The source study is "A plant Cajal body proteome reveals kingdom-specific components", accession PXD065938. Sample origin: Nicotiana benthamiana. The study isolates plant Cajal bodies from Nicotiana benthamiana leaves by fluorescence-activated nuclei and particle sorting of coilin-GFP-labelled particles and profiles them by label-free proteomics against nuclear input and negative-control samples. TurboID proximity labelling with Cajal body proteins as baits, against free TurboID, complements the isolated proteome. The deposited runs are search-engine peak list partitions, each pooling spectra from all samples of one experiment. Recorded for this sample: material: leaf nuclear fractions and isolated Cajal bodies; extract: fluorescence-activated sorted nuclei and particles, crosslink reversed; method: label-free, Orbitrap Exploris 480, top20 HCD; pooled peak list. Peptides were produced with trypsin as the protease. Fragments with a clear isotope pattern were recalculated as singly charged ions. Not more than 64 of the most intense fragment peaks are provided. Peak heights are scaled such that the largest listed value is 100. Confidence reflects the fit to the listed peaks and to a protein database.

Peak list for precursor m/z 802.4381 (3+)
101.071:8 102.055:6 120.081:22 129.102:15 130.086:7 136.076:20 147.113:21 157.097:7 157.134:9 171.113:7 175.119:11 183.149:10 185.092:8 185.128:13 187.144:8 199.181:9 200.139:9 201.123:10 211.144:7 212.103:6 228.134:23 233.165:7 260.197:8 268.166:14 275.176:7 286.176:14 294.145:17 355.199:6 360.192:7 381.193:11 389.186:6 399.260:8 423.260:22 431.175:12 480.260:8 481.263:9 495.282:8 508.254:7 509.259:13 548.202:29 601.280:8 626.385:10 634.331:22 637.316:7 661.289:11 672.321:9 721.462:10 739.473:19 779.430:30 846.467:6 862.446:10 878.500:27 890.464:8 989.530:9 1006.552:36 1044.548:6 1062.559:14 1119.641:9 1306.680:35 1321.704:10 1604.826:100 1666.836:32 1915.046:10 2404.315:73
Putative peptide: LATLLNLPTM(+15.99)SDIQVNEIYLK - 0.99
PTMs: oxidation on M10
Elemental formula: C108H181N25O34S
Theoretical neutral mass: 2404.2923 Da
Precursor error: +0.1 ppm
Share of listed intensity explained: 42%
Bonds covered: 13 of 20
Measured neutral mass: 2404.292 Da
Peak assignments:
- 101.071: immonium Q
- 102.055: immonium E
- 129.102: y1-H2O
- 130.086: y1-NH3
- 136.076: immonium Y
- 147.113: y1
- 157.134: a2
- 185.128: b2
- 260.197: y2
- 268.166: b3-H2O
- 286.176: b3
- 399.260: b4
- 423.260: y3
- 548.202: internal PTM(+15.99)SD
- 626.385: b6
- 661.289: internal PTM(+15.99)SDI
- 721.462: b7-H2O
- 739.473: b7
- 779.430: y6
- 878.500: y7
- 890.464: y15++
- 989.530: y8-NH3
- 1006.552: y8
- 1119.641: y9
- 1321.704: y11
- 1666.836: y14